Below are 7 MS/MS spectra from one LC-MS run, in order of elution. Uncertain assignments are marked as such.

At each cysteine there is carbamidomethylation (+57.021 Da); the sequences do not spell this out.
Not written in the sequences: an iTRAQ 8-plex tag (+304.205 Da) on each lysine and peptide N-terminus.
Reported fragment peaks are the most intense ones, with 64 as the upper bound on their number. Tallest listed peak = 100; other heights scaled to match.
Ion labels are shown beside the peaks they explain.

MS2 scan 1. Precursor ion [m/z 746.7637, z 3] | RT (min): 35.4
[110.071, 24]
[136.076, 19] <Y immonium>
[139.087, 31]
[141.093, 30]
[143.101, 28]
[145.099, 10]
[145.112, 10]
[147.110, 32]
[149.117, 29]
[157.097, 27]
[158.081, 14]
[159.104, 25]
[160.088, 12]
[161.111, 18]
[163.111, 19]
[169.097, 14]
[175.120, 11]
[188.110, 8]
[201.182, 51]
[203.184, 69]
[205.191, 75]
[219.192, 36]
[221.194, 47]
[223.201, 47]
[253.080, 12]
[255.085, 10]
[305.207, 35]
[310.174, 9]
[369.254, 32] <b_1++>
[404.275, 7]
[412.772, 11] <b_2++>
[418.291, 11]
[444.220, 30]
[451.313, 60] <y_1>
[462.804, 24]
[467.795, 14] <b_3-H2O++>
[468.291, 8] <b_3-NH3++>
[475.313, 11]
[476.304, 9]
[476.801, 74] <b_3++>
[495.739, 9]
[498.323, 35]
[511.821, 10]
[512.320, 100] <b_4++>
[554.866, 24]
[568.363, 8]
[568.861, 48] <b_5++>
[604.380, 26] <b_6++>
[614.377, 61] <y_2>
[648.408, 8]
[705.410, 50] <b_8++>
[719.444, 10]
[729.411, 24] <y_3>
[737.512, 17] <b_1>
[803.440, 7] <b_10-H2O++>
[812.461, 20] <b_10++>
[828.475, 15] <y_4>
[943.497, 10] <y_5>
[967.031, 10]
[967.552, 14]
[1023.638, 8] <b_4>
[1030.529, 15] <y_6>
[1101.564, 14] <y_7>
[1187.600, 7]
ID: KSQAIASDVDYK isolated at M+1
Confidence in the match: 99%

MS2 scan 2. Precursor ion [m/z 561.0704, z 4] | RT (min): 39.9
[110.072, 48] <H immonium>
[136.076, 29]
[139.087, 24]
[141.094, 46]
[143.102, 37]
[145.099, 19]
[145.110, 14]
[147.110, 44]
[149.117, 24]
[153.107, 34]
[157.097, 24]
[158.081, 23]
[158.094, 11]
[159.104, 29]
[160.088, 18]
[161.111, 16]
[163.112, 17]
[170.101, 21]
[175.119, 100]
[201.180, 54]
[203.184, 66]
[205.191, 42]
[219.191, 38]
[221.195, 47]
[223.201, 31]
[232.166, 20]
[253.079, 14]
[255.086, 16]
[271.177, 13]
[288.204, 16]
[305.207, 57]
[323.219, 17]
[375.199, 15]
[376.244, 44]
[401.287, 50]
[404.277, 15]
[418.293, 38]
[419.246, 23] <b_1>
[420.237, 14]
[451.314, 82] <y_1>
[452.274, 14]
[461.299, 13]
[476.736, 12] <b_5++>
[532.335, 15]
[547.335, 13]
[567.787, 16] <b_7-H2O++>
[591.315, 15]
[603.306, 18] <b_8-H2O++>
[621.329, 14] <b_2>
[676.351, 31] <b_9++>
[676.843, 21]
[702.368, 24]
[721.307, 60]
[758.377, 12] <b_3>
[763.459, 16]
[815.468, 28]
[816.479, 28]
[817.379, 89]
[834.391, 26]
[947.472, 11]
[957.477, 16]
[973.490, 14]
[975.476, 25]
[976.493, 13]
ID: NW[Oxidation]HHGLSAQILNVK
Confidence in the match: 35%

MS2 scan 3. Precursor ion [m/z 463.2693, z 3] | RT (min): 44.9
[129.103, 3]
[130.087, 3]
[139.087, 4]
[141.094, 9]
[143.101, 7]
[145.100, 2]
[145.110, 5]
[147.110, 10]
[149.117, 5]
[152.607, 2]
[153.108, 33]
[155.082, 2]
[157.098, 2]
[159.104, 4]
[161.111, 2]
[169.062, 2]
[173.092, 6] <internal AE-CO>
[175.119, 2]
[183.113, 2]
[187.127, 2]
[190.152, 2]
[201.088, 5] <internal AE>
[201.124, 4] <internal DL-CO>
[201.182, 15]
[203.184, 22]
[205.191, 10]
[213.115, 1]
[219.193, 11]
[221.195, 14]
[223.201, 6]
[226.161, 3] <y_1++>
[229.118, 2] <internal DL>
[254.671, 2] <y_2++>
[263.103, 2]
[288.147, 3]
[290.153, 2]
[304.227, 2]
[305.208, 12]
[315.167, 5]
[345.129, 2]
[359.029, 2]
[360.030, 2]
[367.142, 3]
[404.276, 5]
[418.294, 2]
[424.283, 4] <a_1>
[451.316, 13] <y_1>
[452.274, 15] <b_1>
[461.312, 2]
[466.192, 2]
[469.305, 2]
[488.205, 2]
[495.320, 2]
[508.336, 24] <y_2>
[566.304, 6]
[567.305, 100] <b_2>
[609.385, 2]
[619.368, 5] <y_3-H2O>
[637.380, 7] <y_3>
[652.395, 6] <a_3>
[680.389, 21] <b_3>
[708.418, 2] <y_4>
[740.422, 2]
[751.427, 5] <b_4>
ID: FDLAEGK
Confidence in the match: 99%

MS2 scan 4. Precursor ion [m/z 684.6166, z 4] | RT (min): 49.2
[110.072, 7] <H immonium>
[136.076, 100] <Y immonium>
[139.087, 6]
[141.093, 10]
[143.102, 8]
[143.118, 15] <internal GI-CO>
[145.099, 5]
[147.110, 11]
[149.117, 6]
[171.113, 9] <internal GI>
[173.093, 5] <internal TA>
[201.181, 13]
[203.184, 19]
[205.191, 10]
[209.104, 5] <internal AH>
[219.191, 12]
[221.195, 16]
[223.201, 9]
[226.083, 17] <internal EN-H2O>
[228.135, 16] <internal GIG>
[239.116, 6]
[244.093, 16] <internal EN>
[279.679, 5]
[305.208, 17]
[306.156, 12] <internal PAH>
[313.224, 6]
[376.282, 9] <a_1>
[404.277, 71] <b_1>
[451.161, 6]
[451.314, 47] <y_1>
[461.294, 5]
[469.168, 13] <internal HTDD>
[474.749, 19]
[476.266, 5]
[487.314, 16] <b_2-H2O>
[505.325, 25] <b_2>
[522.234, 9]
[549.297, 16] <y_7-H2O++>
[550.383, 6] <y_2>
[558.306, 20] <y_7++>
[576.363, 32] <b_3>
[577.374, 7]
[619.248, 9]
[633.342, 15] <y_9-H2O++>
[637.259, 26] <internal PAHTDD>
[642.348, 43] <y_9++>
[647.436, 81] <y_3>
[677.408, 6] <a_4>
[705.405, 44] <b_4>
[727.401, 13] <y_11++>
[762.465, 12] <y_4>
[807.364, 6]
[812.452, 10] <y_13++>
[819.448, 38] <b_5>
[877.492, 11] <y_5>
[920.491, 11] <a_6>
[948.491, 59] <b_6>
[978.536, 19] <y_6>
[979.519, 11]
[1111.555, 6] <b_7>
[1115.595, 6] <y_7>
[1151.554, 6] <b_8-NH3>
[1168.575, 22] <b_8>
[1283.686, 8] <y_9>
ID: VTAENEYGIGLPAHTDDPVK isolated at M+1
Confidence in the match: 99%

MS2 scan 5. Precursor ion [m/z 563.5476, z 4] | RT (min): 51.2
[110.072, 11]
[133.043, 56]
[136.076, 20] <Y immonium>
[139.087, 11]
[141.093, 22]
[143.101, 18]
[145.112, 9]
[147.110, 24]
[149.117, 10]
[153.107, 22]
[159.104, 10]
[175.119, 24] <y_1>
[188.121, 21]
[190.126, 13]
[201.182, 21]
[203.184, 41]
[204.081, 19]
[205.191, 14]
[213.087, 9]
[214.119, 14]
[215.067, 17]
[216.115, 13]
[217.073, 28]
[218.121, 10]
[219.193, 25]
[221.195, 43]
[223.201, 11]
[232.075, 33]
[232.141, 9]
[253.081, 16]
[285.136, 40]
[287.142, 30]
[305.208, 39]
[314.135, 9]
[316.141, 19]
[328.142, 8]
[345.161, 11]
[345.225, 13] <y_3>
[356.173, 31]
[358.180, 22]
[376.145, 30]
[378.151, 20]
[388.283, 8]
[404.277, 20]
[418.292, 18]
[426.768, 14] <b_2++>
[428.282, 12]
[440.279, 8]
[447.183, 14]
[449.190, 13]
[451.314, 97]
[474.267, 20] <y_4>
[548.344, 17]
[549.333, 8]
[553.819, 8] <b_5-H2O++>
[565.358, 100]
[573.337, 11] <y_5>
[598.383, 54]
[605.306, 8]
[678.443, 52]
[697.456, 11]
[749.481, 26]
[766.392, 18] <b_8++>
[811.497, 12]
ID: KDQGSYEDFVEGLR
Confidence in the match: 65%

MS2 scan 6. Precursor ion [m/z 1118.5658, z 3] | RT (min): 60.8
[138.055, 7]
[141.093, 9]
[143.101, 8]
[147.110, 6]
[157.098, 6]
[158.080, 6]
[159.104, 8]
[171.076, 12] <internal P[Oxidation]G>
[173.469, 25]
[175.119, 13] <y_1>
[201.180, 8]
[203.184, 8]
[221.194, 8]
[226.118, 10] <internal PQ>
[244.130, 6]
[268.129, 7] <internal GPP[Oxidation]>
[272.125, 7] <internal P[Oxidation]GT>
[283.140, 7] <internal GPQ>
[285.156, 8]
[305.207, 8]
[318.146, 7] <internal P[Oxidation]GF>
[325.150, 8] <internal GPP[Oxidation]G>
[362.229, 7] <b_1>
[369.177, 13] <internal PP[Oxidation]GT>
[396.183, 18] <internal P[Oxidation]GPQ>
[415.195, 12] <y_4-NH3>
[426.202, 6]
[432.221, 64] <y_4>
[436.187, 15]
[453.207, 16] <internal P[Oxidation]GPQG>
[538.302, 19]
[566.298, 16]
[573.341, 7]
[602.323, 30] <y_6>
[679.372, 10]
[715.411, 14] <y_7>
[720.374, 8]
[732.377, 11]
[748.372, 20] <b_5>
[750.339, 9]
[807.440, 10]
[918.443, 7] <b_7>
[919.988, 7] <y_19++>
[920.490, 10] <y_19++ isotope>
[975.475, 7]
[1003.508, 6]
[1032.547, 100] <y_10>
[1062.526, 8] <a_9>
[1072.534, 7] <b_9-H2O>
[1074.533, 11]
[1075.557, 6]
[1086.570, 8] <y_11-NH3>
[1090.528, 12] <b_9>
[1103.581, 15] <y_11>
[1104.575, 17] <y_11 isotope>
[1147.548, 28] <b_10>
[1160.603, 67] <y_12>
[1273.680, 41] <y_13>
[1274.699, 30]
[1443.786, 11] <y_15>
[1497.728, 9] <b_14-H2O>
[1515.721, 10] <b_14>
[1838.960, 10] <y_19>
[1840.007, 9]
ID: GP[Oxidation]SGEP[Oxidation]GTAGPP[Oxidation]GTP[Oxidation]GPQGILGAP[Oxidation]GFLGLP[Oxidation]GSR
Confidence in the match: 35%

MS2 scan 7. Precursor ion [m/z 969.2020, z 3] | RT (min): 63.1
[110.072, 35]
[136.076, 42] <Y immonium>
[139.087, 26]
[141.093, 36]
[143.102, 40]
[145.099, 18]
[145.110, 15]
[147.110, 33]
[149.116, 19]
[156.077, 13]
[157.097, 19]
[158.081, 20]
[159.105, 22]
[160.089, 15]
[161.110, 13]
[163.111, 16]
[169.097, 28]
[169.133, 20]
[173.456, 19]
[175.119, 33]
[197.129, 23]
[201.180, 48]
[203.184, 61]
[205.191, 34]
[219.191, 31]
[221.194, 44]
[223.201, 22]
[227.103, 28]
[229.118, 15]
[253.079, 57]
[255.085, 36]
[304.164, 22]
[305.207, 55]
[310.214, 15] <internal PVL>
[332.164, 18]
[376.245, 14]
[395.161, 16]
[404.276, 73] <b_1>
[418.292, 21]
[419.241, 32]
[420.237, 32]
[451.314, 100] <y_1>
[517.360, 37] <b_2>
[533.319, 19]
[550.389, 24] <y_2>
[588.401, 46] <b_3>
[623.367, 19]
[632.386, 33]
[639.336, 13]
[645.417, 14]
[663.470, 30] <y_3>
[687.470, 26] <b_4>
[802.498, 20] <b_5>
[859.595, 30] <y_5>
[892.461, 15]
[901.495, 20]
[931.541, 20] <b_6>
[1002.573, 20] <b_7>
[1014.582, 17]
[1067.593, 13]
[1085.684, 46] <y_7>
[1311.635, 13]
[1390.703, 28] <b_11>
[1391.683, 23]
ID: VLAVN[Deamidated]EAGESDPAYVPEPVLVK
Confidence in the match: 99%

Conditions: Sample species: Sus scrofa domesticus. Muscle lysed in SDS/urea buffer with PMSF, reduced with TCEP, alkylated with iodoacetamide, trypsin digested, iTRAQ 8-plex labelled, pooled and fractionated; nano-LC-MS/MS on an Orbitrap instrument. Conditions of this sample: run type: fraction series; strain: Duroc x Landrace x Large White crossbred; material: longissimus dorsi skeletal muscle; multiplexed diets: control (1.31% lysine), lysine deficiency (0.83% lysine), lysine rescue, pooled reference; fraction: 10. Enzyme: trypsin. Fragmentation by HCD; spectra measured on Orbitrap Fusion.